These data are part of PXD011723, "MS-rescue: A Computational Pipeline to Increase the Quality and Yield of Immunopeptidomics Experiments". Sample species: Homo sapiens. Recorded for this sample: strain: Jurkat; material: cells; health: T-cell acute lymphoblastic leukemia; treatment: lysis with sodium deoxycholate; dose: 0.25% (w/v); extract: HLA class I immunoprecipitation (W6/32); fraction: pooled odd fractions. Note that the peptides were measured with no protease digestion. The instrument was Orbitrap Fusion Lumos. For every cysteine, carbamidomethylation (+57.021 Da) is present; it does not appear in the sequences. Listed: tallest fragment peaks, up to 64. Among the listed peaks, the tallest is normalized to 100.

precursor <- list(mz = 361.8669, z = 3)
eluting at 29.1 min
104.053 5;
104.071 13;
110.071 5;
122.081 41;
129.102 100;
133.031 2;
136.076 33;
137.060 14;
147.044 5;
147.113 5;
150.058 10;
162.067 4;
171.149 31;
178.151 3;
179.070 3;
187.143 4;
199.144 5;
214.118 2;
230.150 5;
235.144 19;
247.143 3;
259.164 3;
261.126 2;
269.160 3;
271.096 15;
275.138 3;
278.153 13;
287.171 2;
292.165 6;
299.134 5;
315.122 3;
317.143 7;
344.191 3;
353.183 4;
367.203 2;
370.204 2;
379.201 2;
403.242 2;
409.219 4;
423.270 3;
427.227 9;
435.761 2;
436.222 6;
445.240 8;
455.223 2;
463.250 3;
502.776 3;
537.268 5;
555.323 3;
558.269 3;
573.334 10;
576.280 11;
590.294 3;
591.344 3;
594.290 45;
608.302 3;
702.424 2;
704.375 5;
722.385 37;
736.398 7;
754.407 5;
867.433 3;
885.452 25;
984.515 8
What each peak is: 150.058: y1 +M, 278.153: y2 +K, 379.201: y3 +T, 436.222: y4 +G, 537.268: y5 +T, 594.290: y6 +G, 722.385: y7 +K, 885.452: y8 +Y, 984.515: y9 +V, 199.144: b2 +VV, 261.126: y2-17, 576.280: y6-18, 704.375: y7-18, 353.183: y7-17(2+), 867.433: y8-18, 171.149: a2, 230.150: int. TK, 269.160: int. KGT-18, 287.171: int. KGT, 292.165: int. YK, 317.143: int. GTGT, 344.191: int. KGTG, 104.053: imm. M, 136.076: imm. Y
Assignment: VVYKGTGTKM
Assignment confidence: 99%
Also possible: none found
Mods: none
Chemical formula: C48H82N12O14S
Share of listed intensity explained: 45%
Bonds covered: 9 of 9
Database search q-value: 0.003
Precursor neutral mass: 1082.579 Da
Order not shown by the fragments: none